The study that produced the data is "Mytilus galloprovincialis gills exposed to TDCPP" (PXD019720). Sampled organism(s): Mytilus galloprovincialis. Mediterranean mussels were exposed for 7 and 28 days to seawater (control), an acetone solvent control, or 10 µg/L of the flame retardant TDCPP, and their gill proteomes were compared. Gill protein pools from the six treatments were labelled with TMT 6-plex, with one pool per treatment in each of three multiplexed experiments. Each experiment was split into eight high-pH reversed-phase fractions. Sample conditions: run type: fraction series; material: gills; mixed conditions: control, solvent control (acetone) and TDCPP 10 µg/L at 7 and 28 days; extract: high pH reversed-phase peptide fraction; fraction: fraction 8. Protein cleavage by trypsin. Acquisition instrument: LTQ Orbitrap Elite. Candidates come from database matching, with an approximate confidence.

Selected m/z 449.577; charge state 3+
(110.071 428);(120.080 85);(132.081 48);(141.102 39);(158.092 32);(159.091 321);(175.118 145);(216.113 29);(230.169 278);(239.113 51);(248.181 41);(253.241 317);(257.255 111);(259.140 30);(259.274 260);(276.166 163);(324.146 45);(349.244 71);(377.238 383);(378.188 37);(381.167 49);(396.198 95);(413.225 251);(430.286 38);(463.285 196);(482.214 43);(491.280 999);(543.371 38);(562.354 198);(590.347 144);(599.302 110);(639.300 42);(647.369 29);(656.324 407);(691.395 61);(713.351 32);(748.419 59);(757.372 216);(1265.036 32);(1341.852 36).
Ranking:
1) [+229.1629]-FNVTGWHTR: 99%
Chemical formula: C59[13C]4H92N17[15N]O15
Theoretical neutral mass: 1345.7094 Da
Explained intensity: 82%
Cleavages seen: 8 of 8
From protein: Uncharacterized protein (MGAL_10B087351, A0A8B6F008)
Residues: 354-362
Protein's organism: Mytilus galloprovincialis
Cleavage: one end was not made by the enzyme
Residues the ladder does not order: none
What each peak is: 110.071 [imm(H)]; 120.080 [imm(F)]; 158.092 [y1-NH3+]; 159.091 [imm(W)]; 175.118 [y1+]; 230.169 [intact tag]; 239.113 [internal HT]; 259.140 [y2-NH3+]; 276.166 [y2+]; 324.146 [internal WH]; 349.244 [a1+]; 377.238 [b1+]; 381.167 [internal GWH]; 396.198 [y3-NH3+]; 413.225 [y3+]; 463.285 [a2+]; 482.214 [internal TGWH]; 491.280 [b2+]; 562.354 [a3+]; 590.347 [b3+]; 599.302 [y4+]; 639.300 [y5-NH3+]; 656.324 [y5+]; 691.395 [b4+]; 748.419 [b5+]; 757.372 [y6+]